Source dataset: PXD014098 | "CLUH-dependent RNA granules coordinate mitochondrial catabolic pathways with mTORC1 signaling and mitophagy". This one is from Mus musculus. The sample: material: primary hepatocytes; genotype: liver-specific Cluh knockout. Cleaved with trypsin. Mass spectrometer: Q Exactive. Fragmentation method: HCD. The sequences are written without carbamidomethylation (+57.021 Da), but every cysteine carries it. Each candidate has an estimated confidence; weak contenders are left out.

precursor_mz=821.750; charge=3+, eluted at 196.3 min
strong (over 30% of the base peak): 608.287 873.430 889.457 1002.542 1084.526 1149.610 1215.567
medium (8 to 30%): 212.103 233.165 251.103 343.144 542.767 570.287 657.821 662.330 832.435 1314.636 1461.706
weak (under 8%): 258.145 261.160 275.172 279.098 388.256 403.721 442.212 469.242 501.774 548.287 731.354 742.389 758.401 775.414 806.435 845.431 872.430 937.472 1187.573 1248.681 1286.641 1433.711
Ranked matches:
#1 DYPRPIMPNMVFIGGINCLQK (0.99)
Modified residues: only the fixed ones; Matched intensity: 94%; Bonds covered: 14 of 20; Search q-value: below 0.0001; Order not fixed by the main ion series: D1-Y2, P3-I6, P8-N9, Q20-K21
What each peak is: 275.172 = y2, 388.256 = y3, 548.287 = y4, 662.330 = y5, 775.414 = y6, 832.435 = y7, 889.457 = y8, 1002.542 = y9, 501.774 = y9++, 1149.610 = y10, 1248.681 = y11, 279.098 = b2, 742.389 = b6, 873.430 = b7, 1084.526 = b9, 542.767 = b9++, 1215.567 = b10, 608.287 = b10++, 1314.636 = b11, 657.821 = b11++, 1461.706 = b12, 731.354 = b12++, 258.145 = y2-NH3, 872.430 = y8-NH3, 251.103 = a2, 845.431 = a7, 1187.573 = a10, 1286.641 = a11, 1433.711 = a12, 212.103 = internal-PN, 233.165 = internal-FI-CO, 261.160 = internal-FI, 343.144 = internal-MPN, 442.212 = internal-PNMV